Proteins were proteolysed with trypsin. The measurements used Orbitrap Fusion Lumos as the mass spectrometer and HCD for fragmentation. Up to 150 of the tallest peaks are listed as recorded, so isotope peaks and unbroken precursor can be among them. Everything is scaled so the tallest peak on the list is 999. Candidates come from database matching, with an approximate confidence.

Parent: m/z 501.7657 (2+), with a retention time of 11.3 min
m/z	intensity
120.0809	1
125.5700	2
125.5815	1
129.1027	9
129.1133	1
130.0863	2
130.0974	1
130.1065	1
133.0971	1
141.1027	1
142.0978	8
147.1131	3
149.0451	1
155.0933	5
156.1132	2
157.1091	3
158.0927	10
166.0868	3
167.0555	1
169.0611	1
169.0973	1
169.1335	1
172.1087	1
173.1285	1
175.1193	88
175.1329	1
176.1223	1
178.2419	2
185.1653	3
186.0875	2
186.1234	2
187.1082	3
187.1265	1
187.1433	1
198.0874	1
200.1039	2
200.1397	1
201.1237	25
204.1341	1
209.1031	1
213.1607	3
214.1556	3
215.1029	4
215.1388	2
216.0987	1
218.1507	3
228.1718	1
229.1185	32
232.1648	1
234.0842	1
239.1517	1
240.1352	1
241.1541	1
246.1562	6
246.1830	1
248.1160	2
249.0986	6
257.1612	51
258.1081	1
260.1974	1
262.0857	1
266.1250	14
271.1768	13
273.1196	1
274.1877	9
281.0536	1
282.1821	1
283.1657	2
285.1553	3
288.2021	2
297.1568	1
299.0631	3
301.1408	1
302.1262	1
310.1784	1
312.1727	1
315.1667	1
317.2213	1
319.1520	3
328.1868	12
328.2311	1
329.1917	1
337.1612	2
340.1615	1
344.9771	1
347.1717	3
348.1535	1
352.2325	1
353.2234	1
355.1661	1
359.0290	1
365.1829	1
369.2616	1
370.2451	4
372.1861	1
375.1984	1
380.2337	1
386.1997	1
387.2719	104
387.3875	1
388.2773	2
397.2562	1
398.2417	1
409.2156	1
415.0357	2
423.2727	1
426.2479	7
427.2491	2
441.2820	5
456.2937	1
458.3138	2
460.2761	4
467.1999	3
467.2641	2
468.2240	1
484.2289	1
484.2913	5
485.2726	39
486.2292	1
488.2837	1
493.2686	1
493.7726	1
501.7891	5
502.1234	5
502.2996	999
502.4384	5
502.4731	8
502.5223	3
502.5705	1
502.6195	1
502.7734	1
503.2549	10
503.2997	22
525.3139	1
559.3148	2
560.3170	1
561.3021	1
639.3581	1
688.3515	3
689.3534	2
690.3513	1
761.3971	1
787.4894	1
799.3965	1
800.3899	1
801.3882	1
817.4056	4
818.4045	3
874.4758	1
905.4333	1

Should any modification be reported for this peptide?
No, there is none to report.

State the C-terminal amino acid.
Arginine (R).

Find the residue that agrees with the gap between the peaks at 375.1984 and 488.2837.
A difference of 113.0853 is observed; it matches leucine or isoleucine (L/I), residue mass 113.0841.

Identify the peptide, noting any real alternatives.
GKEEAIEAR (90%); alternatively KGEEAIEAR (5%)
The peaks leave doubt about the order of one residue pair.

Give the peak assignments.
imm R = 129.1133; y1-H2O = 157.1091; y1-NH3 = 158.0927; b2-NH3 = 169.0973; y1 = 175.1193; y1 M+1 = 176.1223; b2 = 186.1234; b2 M+1 = 187.1265; y2 = 246.1562; b3-H2O = 297.1568; b3 = 315.1667; y3 = 375.1984; y4 = 488.2837; y5 = 559.3148; y5 M+1 = 560.3170; y7-H2O = 799.3965; y7 = 817.4056; y7 M+1 = 818.4045

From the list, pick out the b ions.
b2 and b3.

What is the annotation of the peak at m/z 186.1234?
It is b2 at m/z 186.1234: the first 2 residues (GK), charge 1+.

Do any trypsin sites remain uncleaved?
1, after K2.